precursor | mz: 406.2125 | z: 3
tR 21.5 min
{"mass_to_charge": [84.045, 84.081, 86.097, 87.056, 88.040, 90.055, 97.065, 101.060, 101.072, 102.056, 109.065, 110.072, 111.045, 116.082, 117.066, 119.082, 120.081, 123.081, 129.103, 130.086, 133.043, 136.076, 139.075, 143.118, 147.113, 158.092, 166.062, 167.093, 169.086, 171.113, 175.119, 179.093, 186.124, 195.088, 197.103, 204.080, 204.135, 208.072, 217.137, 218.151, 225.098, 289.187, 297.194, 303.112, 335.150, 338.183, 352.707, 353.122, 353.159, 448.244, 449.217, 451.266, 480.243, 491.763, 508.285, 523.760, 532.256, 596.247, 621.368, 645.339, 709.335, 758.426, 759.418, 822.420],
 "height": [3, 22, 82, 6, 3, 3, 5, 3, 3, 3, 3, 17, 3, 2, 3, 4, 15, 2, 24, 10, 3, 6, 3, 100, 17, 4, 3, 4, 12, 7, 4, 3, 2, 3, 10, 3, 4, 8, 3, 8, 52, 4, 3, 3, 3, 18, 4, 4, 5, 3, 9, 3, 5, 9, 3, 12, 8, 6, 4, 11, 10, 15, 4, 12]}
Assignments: 84.081 is immonium K-NH3 | 86.097 is immonium L/I | 110.072 is immonium H | 129.103 is y1-H2O | 130.086 is y1-NH3 | 133.043 is immonium C(cam) | 143.118 is a2 | 147.113 is y1 | 171.113 is b2 | 197.103 is SH-CO internal | 218.151 is y2 | 225.098 is SH internal | 289.187 is y3 | 303.112 is C(cam)AA internal | 338.183 is ISH internal | 448.244 is y8-CH4SO++ | 449.217 is y4 | 451.266 is ISHI internal | 480.243 is y8++ | 491.763 is y9-CH4SO++ | 508.285 is b5 | 523.760 is y9++ | 532.256 is y5-CH4SO | 596.247 is y5 | 621.368 is b6 | 645.339 is y6-CH4SO | 709.335 is y6 | 758.426 is y7-CH4SO | 822.420 is y7
Sequence: GISHILM(ox)C(cam)AAK
Probability: 0.99
PTMs: oxidation on M7 and carbamidomethylation on C8
Formula: C51H89N15O15S2
Matched intensity: 77%
Bond coverage: 9 of 10
Organism: Anaerostipes caccae

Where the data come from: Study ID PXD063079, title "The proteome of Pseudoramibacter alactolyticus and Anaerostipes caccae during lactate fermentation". Organisms in this study: Anaerostipes caccae and Pseudoramibacter alactolyticus. Sample conditions: material: cells; time: mid-exponential phase. Protease for the digest: trypsin. MS2 spectra: HCD, acquired on Q Exactive.